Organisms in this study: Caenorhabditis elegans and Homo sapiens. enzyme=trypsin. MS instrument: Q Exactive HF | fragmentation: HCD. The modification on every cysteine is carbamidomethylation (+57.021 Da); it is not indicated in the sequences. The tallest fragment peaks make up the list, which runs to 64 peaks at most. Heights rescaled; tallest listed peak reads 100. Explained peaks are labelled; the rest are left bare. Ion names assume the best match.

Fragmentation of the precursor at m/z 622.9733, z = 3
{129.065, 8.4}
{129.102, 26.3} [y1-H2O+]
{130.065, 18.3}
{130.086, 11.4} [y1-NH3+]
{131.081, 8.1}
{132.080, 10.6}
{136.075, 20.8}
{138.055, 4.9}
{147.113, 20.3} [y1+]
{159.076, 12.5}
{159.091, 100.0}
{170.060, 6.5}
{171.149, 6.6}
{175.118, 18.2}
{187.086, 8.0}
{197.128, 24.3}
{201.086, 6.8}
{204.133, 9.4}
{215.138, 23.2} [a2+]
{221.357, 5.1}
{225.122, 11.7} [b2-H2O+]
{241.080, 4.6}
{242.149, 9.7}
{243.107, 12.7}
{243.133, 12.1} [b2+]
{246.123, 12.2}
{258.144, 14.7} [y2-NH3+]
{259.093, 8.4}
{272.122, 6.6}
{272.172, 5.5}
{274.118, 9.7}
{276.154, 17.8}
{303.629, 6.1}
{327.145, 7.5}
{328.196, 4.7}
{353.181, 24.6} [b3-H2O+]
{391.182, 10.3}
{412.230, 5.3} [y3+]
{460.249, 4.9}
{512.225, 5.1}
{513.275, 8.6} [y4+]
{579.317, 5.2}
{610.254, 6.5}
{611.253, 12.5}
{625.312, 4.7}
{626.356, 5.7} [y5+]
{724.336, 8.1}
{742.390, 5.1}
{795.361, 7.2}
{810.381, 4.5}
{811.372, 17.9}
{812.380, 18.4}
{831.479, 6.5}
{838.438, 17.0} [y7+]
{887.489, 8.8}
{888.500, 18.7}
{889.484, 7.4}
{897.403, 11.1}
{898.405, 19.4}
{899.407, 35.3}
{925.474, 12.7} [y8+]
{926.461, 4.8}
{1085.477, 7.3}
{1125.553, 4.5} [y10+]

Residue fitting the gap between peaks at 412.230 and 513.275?
Subtraction gives 101.045, which matches the residue mass of threonine (T) (101.048).

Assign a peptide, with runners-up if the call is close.
ELQLEEAESPDITHQK, probability 99%

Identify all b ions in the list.
b2.